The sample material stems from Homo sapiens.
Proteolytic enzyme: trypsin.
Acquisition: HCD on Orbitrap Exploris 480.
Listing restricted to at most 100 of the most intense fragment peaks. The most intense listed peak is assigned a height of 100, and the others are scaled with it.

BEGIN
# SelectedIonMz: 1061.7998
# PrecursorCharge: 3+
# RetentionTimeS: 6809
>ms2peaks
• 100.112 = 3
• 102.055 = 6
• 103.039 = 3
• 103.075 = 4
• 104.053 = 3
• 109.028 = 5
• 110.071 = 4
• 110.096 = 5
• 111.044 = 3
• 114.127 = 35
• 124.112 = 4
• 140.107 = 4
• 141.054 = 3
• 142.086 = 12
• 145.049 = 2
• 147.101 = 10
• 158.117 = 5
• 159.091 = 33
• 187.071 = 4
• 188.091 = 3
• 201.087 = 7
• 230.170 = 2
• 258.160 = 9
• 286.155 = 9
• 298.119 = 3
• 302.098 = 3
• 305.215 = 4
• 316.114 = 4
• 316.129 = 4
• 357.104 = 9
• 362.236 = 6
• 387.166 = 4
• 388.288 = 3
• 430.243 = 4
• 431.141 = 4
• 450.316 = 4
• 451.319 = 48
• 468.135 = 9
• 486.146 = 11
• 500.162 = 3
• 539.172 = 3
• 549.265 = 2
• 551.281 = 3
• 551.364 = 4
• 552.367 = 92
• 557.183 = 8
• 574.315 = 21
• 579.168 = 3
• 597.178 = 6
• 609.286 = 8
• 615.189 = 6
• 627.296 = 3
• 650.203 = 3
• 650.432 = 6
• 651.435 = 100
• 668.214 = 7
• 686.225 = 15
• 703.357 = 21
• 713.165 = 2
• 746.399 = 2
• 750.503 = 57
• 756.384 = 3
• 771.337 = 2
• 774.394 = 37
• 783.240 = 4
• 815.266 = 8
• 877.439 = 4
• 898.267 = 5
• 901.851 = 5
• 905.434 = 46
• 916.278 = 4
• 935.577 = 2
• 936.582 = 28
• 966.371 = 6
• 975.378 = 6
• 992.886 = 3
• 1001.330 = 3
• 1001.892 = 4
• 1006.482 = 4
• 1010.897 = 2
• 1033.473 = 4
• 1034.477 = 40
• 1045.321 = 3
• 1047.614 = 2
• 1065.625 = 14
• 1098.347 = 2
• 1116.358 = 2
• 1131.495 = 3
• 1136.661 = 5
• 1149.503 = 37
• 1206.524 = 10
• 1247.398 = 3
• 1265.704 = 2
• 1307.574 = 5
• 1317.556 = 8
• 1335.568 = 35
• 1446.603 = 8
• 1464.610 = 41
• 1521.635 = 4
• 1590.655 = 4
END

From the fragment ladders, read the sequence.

Neutral mass 3182.378 Da (precursor m/z 1061.7998, 3+).

y series, reading in from the C-terminus, initial value water plus a proton (19.018):
y1 451.319: +432.301 = K(+304.21)
y2 552.367: +101.048 = T
y3 651.435: +99.068 = V
y4 750.503: +99.068 = V
y5 936.582: +186.079 = W
y6 1065.625: +129.043 = E
y7 1136.661: +71.036 = A
y8 1265.704: +129.043 = E
Gap from the last y ion to MH+: 1917.68 = residues not identified by this step

Here is the b series, read from the N-terminus and starting from a proton (1.007):
b1 362.236: +361.229 = G with the terminal +304.21
b3 574.315: +212.079 = a gap, perhaps D + P
b4 703.357: +129.042 = E
b5 774.394: +71.037 = A
b6 905.434: +131.040 = M
b7 1034.477: +129.043 = E
b8 1149.503: +115.026 = D
b9 1206.524: +57.021 = G
b10 1335.568: +129.044 = E
b11 1464.610: +129.042 = E
b12 1521.635: +57.025 = G

Across the two ladders, b 1521.635 to the complement of y 1265.704: 397.05 = residues not identified by this step

Sequence with mass gaps: [+304.2071]-G{212.079}EAMEDGEEG{397.05}EAEWVVTK[+304.2071].

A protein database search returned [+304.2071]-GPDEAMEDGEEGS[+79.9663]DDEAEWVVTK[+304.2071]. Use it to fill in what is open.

212.079 Da is PD, whose residues add up to 212.080.
397.05 Da is S[+79.9663]DD, whose residues add up to 397.052.
The peptide's calculated mass is 3182.377 Da.

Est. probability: 99%
Matched peaks: 102.055 -> immonium E, 104.053 -> immonium M, 159.091 -> immonium W, 187.071 -> internal GE, 201.087 -> internal EA, 258.160 -> internal WV-CO, 286.155 -> internal WV, 298.119 -> internal EW-H2O, 302.098 -> internal EDG, 305.215 -> whole tag, 316.114 -> internal DEA, 316.129 -> internal EW, 362.236 -> b1, 387.166 -> internal AEW, 431.141 -> internal EDGE, 451.319 -> y1, 552.367 -> y2, 574.315 -> b3, 651.435 -> y3, 703.357 -> b4, 746.399 -> a5, 750.503 -> y4, 756.384 -> b5-H2O, 774.394 -> b5, 877.439 -> a6, 905.434 -> b6, 936.582 -> y5, 1006.482 -> a7, 1034.477 -> b7, 1047.614 -> y6-H2O, 1065.625 -> y6, 1131.495 -> b8-H2O, 1136.661 -> y7, 1149.503 -> b8, 1206.524 -> b9, 1265.704 -> y8, 1307.574 -> a10, 1317.556 -> b10-H2O, 1335.568 -> b10, 1446.603 -> b11-H2O, 1464.610 -> b11, 1521.635 -> b12, 1590.655 -> b13-H3PO4